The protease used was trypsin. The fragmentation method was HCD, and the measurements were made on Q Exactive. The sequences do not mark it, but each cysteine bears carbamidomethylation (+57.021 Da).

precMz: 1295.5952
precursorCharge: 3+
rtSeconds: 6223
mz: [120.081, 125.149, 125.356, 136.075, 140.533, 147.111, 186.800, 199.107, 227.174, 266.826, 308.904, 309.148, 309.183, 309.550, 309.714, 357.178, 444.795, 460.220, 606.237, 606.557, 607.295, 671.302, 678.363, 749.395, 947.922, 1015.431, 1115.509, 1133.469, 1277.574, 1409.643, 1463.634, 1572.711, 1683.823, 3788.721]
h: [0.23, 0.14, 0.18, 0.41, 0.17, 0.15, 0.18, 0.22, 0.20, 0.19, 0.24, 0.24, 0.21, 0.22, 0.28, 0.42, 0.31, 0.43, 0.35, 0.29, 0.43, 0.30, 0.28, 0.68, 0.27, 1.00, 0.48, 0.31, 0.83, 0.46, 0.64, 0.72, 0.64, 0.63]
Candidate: INELAHAAMTNQDYPTFNFLQWYVAEQH(ox)EEEK with an M+2 precursor
Estimated confidence: leaning
Also possible: INELAHAAMTNQDYPTFNFLQW(ox)YVAEQHEEEK with an M+2 precursor (doubtful)
The site of the modification is ambiguous.
Observed mass: 3883.764 Da (M+2 peak)
Annotated peaks, taking the likeliest candidate:
  120.081 immonium F
  136.075 immonium Y
  147.111 y1
  199.107 int. PT
  357.178 b3
  460.220 int. PTFN
  678.363 b6
  749.395 b7
  1015.431 y8
  1277.574 y10
  1409.643 b13
  1463.634 y11
  1572.711 b14